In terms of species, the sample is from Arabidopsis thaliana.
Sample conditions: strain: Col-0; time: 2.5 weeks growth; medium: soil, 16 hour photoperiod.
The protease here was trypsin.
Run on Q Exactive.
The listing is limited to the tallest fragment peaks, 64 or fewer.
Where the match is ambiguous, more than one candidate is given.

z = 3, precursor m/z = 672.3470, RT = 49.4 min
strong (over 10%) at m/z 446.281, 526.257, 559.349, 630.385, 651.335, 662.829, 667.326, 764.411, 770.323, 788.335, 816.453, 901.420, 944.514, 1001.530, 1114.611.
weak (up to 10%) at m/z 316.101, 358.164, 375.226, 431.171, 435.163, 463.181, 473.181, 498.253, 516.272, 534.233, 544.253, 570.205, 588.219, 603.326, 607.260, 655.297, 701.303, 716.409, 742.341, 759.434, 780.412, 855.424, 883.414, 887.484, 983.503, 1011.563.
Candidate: SLDDLEDIIGGAGEAIADLK - secure
Precursor error: +4.2 ppm; Share of listed intensity explained: 70%; Backbone bonds with an ion: 12 of 19; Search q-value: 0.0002
Fragment annotation:
1001.53 y_11
816.45 y_8
788.34 b_7
630.39 y_6
901.42 b_8
944.51 y_10
770.32 b_7-H2O
1114.61 y_12
559.35 y_5
526.26 b_5-H2O
759.43 y_7
655.30 b_6-H2O
544.25 b_5
883.41 b_8-H2O
375.23 y_3
431.17 b_4
358.16 int. DLE
983.50 y_11-H2O
887.48 y_9
516.27 a_5